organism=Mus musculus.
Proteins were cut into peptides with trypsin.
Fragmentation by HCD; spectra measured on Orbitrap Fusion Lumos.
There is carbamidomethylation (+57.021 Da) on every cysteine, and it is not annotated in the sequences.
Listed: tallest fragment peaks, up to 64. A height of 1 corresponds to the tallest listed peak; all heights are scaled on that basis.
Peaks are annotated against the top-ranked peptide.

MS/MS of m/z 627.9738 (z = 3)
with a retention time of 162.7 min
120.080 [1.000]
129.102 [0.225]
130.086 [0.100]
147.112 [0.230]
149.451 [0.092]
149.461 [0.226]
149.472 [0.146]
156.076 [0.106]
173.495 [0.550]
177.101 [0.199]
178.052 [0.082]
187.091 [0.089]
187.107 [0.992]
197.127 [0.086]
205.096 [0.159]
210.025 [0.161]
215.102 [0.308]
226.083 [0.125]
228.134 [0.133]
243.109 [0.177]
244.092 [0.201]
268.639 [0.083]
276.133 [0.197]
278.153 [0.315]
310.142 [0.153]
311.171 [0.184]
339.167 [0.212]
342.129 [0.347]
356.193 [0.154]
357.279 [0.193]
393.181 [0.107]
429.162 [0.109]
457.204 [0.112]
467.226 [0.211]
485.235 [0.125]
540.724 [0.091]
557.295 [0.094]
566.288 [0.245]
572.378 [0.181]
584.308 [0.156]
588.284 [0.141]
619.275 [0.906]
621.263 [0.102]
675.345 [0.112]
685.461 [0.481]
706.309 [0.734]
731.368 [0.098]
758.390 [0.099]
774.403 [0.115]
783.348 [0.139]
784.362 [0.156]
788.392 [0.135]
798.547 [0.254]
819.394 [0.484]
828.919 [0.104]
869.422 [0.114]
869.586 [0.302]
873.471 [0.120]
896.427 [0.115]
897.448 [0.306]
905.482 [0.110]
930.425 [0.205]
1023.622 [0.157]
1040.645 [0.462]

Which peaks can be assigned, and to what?
- Imm-F, 120.080
- y1-18, 129.102
- y1-17, 130.086
- y1, 147.112
- b2-18, 226.083
- b2, 244.092
- y2, 278.153
- y5(2+), 310.142
- b3-18, 339.167
- PED internal, 342.129
- NLQ internal, 356.193
- y3, 393.181
- SPED internal, 429.162
- b4-18, 467.226
- b4, 485.235
- b5-18, 566.288
- b5, 584.308
- y5, 619.275
- y6, 706.309
- b6, 731.368
- b7, 788.392
- y7, 819.394
- y8-17, 930.425

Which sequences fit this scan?
ENLQVFGFQLSPEDMK
How sure: very high, 99%
Close rivals: none found

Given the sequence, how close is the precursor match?
The m/z calculates to 627.9732, so the error is +0.9 ppm.

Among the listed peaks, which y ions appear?
y1, y2, y3, y5, y6 and y7.

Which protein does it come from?
Aldo-keto reductase family 1 member C13 (Akr1c13, Q8VC28), residues 279 to 294.